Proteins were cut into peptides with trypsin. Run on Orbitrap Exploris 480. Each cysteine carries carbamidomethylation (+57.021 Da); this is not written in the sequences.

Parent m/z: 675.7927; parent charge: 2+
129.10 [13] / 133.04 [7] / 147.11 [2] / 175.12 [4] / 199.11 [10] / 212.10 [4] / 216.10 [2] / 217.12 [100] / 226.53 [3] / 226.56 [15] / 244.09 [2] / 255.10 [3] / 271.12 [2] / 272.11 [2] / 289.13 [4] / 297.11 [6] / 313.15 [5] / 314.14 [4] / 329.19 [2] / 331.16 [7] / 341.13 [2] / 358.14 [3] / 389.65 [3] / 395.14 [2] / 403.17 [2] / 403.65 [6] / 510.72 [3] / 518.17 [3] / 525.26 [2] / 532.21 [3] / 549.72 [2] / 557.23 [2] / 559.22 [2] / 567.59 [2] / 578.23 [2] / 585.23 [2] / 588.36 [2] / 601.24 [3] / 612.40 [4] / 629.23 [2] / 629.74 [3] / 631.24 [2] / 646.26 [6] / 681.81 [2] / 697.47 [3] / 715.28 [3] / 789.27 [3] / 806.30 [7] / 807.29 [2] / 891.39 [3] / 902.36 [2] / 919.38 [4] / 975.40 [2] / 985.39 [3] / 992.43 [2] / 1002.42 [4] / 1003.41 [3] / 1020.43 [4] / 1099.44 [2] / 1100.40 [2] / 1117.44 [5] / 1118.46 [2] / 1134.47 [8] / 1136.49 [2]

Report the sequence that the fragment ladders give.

The precursor at m/z 675.7927, charge 2+, has a neutral mass of 1349.571 Da.

b ions in order from the N-terminus, measured from a proton (1.007):
b2 289.13: +288.12 = maybe C(+57.02) + K; order not shown
b3 403.17: +114.04 = N
b4 532.21: +129.04 = E
b5 646.26: +114.05 = N
b6 806.30: +160.04 = C(+57.02)
b7 919.38: +113.08 = L/I
b8 1020.43: +101.05 = T
b9 1134.47: +114.04 = N
Beyond the last b ion, up to the whole peptide (MH+, less water): 198.10 = maybe P + T; order not shown

That gives (288.12 Da)NENCLTN(198.10 Da); these steps do not settle the rest. L stands for leucine or isoleucine, which have the same mass.

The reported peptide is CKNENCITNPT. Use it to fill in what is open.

- C[Carbamidomethyl]K: calculated 288.126, observed 288.12
- PT: calculated 198.100, observed 198.10
Total: 1349.570 Da calculated, 1349.571 Da from the precursor.

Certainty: confident, 99%
Peak annotations:
217.12,y2
199.11,y2-H2O
1134.47,b9
331.16,y3
133.04,a1
806.30,b6
403.65,b6(2+)
646.26,b5
1117.44,b9-NH3
313.15,y3-H2O
1020.43,b8
1002.42,b8-H2O
289.13,b2
314.14,y3-NH3
212.10,internal NP
919.38,b7
1003.41,b8-NH3
510.72,b8(2+)
891.39,a7
532.21,b4
789.27,b6-NH3
358.14,internal NEN
518.17,internal NENC
629.23,b5-NH3
403.17,b3
216.10,internal TN
559.22,b9-NH3(2+)
244.09,internal NE
271.12,b2-H2O
902.36,b7-NH3
992.43,a8
395.14,b6-NH3(2+)
272.11,b2-NH3